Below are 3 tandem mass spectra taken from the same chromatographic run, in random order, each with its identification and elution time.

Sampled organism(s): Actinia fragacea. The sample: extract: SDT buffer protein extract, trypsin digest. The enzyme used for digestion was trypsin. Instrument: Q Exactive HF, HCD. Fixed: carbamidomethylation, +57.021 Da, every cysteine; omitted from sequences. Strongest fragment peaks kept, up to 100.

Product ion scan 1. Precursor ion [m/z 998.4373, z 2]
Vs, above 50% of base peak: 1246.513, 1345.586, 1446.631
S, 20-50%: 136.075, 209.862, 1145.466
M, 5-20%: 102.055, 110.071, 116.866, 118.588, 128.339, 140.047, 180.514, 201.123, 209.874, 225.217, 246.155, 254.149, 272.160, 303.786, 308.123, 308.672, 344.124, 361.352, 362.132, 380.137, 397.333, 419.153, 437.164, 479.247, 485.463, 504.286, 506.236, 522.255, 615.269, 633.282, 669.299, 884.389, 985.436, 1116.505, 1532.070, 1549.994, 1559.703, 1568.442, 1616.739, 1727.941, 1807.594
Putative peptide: ESYGLTVTCTSQYMEAR, probability 0.99
Annotated peaks:
246.155 → y2 +AR
506.236 → y4 +ME
669.299 → y5 +Y
884.389 → y7 +SQ
985.436 → y8 +T
1145.466 → y9 +C
1246.513 → y10 +T
1345.586 → y11 +V
1446.631 → y12 +T
1559.703 → y13 +L
1616.739 → y14 +G
437.164 → b4
362.132 → b3-H2O
419.153 → b4-H2O
633.282 → b6-H2O
102.055 → a1
201.123 → internal TV
254.149 → internal GLT-H2O
272.160 → internal GLT
308.123 → internal SYG
136.075 → imm. Y
Recorded at 50.3 min

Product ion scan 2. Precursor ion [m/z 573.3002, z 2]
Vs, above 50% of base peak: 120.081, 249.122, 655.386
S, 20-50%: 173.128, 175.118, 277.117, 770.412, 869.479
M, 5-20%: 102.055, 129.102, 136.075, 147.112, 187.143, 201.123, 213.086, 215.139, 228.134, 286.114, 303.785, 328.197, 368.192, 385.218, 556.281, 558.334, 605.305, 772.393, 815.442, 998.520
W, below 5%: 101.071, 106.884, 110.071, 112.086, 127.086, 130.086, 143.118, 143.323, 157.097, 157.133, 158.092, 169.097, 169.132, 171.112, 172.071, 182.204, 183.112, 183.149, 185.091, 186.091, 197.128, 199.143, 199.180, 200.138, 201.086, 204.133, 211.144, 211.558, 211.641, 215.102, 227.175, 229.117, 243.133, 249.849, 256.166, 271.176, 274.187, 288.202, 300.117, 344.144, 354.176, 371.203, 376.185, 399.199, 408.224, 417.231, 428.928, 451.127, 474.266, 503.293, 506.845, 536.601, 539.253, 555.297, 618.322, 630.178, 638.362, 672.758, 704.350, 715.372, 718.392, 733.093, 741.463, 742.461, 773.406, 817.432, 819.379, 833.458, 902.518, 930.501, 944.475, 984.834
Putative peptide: FEVDPNGVLR, probability 0.99
Annotated peaks:
175.118 → y1 +R
288.202 → y2 +L
558.334 → y5 +NGV
655.386 → y6 +P
328.197 → y6^2
770.412 → y7 +D
869.479 → y8 +V
998.520 → y9 +E
277.117 → b2 +FE
376.185 → b3 +V
158.092 → y1-NH3
271.176 → y2-NH3
638.362 → y6-NH3
249.122 → a2
129.102 → internal GV-CO
157.097 → internal GV
172.071 → internal NG
185.091 → internal DP-CO
201.123 → internal EV-CO
213.086 → internal DP
215.102 → internal VD
229.117 → internal EV
344.144 → internal EVD
368.192 → internal PNGV
102.055 → imm. E
112.086 → imm. R-NH3
120.081 → imm. F
Recorded at 47.1 min

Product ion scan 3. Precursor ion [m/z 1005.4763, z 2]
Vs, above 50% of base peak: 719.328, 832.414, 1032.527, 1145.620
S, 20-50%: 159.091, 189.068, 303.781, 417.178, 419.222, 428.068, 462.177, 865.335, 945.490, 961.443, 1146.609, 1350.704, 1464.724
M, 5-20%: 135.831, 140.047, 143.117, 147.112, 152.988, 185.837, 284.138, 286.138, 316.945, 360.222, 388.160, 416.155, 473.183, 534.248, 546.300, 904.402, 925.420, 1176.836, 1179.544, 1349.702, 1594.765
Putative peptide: MGIDEDGFLSLLGQDGSQK, probability 0.99
Annotated peaks:
147.112 → y1 +K
419.222 → y4 +GSQ
534.248 → y5 +D
719.328 → y7 +GQ
832.414 → y8 +L
945.490 → y9 +L
1032.527 → y10 +S
1145.620 → y11 +L
1349.702 → y13 +GF
1464.724 → y14 +D
189.068 → b2 +MG
417.178 → b4 +ID
865.335 → b8
284.138 → b3-H2O
286.138 → internal GID
473.183 → internal IDED
1350.704 → y13+i
Recorded at 75.0 min